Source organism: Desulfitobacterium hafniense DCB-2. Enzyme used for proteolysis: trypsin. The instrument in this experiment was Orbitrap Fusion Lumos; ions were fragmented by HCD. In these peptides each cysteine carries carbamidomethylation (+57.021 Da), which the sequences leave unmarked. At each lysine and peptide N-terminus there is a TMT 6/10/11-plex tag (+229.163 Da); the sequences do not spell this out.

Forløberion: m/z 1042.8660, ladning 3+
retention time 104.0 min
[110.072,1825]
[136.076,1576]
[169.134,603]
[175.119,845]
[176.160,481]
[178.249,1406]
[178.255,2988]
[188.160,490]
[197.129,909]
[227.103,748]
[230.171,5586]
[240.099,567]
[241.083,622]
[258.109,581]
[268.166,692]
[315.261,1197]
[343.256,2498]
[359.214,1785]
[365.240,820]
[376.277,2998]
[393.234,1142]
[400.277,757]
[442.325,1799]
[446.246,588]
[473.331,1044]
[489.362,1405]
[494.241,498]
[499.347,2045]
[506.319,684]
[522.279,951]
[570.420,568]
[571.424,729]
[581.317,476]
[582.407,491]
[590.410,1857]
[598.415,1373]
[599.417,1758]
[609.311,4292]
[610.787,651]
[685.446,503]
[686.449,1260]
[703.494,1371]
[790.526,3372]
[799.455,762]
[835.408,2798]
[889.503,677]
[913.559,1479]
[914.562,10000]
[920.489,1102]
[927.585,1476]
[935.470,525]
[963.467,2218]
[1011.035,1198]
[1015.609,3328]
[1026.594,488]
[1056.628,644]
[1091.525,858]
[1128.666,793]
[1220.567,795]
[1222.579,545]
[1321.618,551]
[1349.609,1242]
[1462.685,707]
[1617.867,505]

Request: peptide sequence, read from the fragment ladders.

Taking the precursor at m/z 1042.8660 with its charge of 3+, we get a neutral mass of 3125.576 Da.

y series, C-terminal end first, starting from the mass of water plus a proton (19.018):
y1 376.277: +357.259 = K(+229.16)
y2 489.362: +113.085 = L/I
y3 590.410: +101.048 = T
y4 703.494: +113.084 = L/I
y5 790.526: +87.032 = S
y6 927.585: +137.059 = H
y7 1056.628: +129.043 = E
Interval from the last y ion to the full peptide (MH+): 2069.96 = a gap of unknown composition

From the N-terminus, the b series, with one proton (1.007) as its origin:
b1 359.214: +358.207 = E with the terminal +229.16
b2 522.279: +163.065 = Y
b3 609.311: +87.032 = S
b5 835.408: +226.097 = a gap that could be E + P
b6 963.467: +128.059 = Q
b7 1091.525: +128.058 = Q
b8 1220.567: +129.042 = E
b9 1349.609: +129.042 = E
b10 1462.685: +113.076 = L/I

The complement of y 1056.628 lies 608.28 from b 1462.685: a gap of unknown composition

These steps get as far as EYS{226.097}QQEEL{608.28}EHSLTLK, leaving the gaps open. Any L could be I.

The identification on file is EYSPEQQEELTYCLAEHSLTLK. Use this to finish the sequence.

226.097: PE, 226.095 by calculation
608.28: TYC[Carbamidomethyl]LA, 608.263 by calculation
Total: 3125.563 Da calculated, 3125.576 Da from the precursor.

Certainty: 0.99
Peaks accounted for: 110.072: imm H, 136.076: imm Y, 230.171: whole tag, 359.214: b1, 376.277: y1, 489.362: y2, 522.279: b2, 581.317: a3, 590.410: y3, 609.311: b3, 703.494: y4, 790.526: y5, 835.408: b5, 927.585: y6, 935.470: a6, 963.467: b6, 1056.628: y7, 1091.525: b7, 1220.567: b8, 1321.618: a9, 1349.609: b9, 1462.685: b10